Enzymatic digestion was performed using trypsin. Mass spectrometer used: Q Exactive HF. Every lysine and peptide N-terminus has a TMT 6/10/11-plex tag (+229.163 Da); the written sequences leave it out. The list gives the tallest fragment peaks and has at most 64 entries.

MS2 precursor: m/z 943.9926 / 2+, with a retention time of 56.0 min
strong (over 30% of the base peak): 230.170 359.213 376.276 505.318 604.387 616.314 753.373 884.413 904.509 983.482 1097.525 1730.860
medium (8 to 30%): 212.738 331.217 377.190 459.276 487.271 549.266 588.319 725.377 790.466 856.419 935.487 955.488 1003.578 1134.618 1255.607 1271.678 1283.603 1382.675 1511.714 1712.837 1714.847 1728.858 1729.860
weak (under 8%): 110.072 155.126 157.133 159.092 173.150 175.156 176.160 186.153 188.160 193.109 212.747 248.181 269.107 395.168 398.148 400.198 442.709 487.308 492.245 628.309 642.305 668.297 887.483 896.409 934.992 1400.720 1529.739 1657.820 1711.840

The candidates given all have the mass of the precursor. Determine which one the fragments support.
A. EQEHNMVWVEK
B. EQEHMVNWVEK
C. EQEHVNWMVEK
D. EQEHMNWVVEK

Candidate B. Matched b and y fragment ions: 17 for A, 23 for B, 14 for C and 17 for D.

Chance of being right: 0.99
Explained peaks: 230.170 tag ion, 753.373 b4, 616.314 b3, 376.276 y1, 884.413 b5, 505.318 y2, 359.213 b1, 904.509 y5, 983.482 b6, 604.387 y3, 1097.525 b7, 725.377 a4, 588.319 a3, 1003.578 y6, 487.271 b2, 790.466 y4, 1134.618 y7, 331.217 a1, 1271.678 y8, 1283.603 b8, 935.487 prec-NH3²⁺, 1255.607 a8, 549.266 b7²⁺, 856.419 a5, 1511.714 b10, 459.276 a2, 1382.675 b9, 955.488 a6, 110.072 immonium H, 442.709 b5²⁺, 269.107 internal-HM, 492.245 b6²⁺, 1400.720 y9, 887.483 y5-NH3, 487.308 y2-H2O, 934.992 prec-H2O²⁺, 395.168 internal-QEH, 159.092 immonium W, 400.198 internal-VNW, 398.148 internal-EHM, 642.305 b8²⁺